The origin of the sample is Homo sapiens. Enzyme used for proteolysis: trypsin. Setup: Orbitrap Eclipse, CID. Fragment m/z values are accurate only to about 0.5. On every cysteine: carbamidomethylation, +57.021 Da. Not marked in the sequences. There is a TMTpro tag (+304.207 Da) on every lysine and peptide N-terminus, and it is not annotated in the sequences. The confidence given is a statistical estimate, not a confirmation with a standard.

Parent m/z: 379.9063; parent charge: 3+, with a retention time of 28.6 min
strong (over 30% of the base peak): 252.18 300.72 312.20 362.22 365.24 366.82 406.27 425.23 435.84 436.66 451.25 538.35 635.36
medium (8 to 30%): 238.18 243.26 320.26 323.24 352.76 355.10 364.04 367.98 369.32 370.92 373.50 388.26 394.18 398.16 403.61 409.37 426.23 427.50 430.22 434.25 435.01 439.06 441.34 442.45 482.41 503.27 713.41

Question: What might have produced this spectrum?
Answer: TPPIIHR - high

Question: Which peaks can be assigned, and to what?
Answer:
312.20,y(2)
425.23,y(3)
538.35,y(4)
635.36,y(5)
366.82,y(6) 2+
406.27,b(1)
503.27,b(2)
713.41,b(4)
482.41,b(6) 2+
426.23,y(3) M+1

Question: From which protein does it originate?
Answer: Serine/threonine-protein kinase WNK3 (WNK3, Q9BYP7), residues 268 to 274; the same sequence is also encoded elsewhere (other genes: 2).

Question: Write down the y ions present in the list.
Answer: y2, y3, y4, y5 and y6.